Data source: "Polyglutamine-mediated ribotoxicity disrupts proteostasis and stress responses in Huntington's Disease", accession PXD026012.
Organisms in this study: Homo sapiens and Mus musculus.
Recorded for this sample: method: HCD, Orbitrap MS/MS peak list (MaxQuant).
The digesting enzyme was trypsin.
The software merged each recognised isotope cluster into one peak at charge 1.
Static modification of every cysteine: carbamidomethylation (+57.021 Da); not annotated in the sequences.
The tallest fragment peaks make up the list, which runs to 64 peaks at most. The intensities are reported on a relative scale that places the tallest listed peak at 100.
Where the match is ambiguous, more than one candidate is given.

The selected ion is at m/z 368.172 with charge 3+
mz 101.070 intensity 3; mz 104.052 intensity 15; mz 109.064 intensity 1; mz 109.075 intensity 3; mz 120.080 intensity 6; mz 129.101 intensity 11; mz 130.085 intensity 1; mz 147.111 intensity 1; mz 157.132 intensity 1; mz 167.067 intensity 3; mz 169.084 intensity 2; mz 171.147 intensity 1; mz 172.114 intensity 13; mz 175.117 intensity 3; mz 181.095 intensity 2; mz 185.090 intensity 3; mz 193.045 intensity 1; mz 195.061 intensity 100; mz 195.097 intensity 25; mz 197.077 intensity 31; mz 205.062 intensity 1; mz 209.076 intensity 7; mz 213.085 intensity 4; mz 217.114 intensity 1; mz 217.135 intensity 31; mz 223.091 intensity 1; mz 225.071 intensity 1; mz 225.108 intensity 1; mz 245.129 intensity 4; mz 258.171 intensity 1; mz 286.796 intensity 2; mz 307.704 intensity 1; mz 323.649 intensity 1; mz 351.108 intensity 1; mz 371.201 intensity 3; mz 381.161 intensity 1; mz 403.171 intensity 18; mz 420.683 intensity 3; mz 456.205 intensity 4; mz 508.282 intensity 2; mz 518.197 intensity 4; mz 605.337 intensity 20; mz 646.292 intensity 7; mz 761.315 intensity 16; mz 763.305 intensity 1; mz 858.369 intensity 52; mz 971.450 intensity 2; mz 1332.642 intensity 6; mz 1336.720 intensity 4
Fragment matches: none
Match: no peptide assigned
Measured neutral mass: 1101.494 Da